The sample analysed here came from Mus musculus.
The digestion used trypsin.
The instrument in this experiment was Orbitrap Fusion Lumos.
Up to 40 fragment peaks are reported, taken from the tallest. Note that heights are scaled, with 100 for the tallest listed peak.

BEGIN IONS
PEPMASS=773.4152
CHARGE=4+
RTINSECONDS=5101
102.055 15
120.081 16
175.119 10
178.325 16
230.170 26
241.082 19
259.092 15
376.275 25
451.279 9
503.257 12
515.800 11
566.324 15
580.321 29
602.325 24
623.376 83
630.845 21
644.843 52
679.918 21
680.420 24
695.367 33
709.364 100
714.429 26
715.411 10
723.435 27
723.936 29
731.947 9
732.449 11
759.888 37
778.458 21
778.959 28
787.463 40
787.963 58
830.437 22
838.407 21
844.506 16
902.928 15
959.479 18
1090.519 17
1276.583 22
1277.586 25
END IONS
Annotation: 175.119 is y1 +R, 503.257 is y4 +QEA, 602.325 is y5 +V, 715.411 is y6 +I, 830.437 is y7 +D, 959.479 is y8 +E, 1090.519 is y9 +M, 1276.583 is y11 +GE, 623.376 is b6++, 679.918 is b7++ +I, 723.435 is b8++ +S, 787.463 is b9++ +Q, 714.429 is b8-H2O++, 778.458 is b9-H2O++, 102.055 is imm E, 230.170 is cleaved tag, 680.420 is b7++ M+1, 723.936 is b8++ M+1, 778.959 is b9-H2O++ M+1, 787.963 is b9++ M+1, 1277.586 is y11 M+1
Candidate: [+229.1629]-K[+229.1629]K[+72.0211]LETDISQIQGEMEDIVQEAR
Certainty: 0.65
Alternatives: none found
Precursor neutral mass: 3089.632 Da